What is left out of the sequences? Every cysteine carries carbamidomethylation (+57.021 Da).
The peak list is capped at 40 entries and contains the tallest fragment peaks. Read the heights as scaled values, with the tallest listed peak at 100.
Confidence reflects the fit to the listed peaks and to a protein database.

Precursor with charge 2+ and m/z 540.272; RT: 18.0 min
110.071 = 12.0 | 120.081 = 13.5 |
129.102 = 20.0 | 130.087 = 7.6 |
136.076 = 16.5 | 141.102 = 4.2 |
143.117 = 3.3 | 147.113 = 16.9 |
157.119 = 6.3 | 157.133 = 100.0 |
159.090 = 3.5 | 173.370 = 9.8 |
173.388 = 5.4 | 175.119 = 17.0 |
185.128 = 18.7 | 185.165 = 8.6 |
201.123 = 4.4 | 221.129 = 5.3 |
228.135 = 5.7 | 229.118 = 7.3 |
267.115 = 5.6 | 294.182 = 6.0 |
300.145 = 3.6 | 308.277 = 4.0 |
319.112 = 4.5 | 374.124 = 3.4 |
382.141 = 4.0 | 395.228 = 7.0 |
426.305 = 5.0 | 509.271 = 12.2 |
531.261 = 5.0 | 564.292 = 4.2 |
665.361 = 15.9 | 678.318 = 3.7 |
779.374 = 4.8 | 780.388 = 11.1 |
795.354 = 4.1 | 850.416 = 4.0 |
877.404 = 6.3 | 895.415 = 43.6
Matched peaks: [(120.081, "imm. F"), (129.102, "y1-H2O"), (130.087, "y1-NH3"), (147.113, "y1"), (157.133, "a2"), (185.128, "b2"), (201.123, "int. ID-CO"), (229.118, "int. ID"), (294.182, "y2"), (395.228, "y3"), (509.271, "y4"), (531.261, "parent-H2O^2+"), (665.361, "y6"), (780.388, "y7"), (877.404, "y8-H2O"), (895.415, "y8")]
Best candidate: AIDDGVNTFK
Reliability: 0.99
Alternatives: nothing close
Modified residues: none
Calculated monoisotopic mass: 1078.5295 Da
Explained intensity: 67%
Residues the ladder does not order: A1-I2, G5-V6

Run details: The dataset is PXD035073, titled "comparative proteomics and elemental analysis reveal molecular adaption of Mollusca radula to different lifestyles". Sample organism: Acyrthosiphon pisum. Proteomics of mollusc radulae compared a mineralized (chiton) and a nonmineralized (octopus) radula to identify proteins linked to iron mineralization and lifestyle adaptation. This deposit holds a chiton radula run. The sample: material: radula. Enzyme used for proteolysis: trypsin. MS2 spectra: HCD, acquired on LTQ Orbitrap Velos.